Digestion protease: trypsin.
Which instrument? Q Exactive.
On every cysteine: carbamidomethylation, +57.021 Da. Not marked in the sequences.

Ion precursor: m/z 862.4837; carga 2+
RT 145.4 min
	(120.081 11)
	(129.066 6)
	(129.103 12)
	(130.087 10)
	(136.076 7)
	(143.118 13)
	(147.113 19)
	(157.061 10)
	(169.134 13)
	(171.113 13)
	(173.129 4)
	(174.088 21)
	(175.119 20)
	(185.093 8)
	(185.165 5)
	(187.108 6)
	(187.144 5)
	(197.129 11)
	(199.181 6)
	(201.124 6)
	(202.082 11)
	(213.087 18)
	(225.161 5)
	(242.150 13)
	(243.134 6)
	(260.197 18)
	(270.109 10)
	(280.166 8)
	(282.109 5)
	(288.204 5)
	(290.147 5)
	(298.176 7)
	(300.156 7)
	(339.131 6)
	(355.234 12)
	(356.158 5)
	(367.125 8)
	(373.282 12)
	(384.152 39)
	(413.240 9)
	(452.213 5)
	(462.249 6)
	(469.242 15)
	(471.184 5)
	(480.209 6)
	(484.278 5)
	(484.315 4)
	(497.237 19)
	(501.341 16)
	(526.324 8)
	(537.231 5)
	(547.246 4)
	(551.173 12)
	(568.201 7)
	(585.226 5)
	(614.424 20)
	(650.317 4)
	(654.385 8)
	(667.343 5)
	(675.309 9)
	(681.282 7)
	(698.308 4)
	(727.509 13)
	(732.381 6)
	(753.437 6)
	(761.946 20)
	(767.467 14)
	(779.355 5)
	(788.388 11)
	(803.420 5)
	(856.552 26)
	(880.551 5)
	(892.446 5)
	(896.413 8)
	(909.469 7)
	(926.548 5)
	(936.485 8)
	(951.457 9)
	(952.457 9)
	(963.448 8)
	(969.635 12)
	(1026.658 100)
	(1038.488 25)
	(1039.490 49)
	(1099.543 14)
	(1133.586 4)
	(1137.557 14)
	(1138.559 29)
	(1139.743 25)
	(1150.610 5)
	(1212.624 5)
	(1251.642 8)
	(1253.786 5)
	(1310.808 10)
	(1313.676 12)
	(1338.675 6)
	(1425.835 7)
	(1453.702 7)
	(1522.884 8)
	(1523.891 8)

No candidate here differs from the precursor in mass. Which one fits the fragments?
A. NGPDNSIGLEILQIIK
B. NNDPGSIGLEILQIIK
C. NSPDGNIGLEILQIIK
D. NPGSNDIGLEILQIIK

Option: C; peptide: NSPDGNIGLEILQIIK. Counting the matched b and y ions gives 13 for A, 12 for B, 19 for C and 13 for D.

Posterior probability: 99%
Identified fragments:
* 1026.658 = y9
* 384.152 = int PDGN
* 856.552 = y7
* 1139.743 = y10
* 174.088 = a2
* 761.946 = y14 2+
* 614.424 = y5
* 497.237 = int PDGNI
* 147.113 = y1
* 260.197 = y2
* 501.341 = y4
* 727.509 = y6
* 373.282 = y3
* 355.234 = int ILQ
* 129.103 = y1-H2O
* 969.635 = y8
* 202.082 = b2
* 130.087 = y1-NH3
* 270.109 = int PDG
* 1310.808 = y12
* 413.240 = int IGLE
* 1523.891 = y14 iso1
* 1522.884 = y14
* 568.201 = b6-NH3
* 300.156 = int GLE
* 1425.835 = y13
* 681.282 = b7-NH3
* 753.437 = y14-NH3 2+
* 1253.786 = y11
* 484.278 = int EILQ
* 585.226 = b6
* 471.184 = b5
* 282.109 = b3-NH3
* 698.308 = b7
* 484.315 = y4-NH3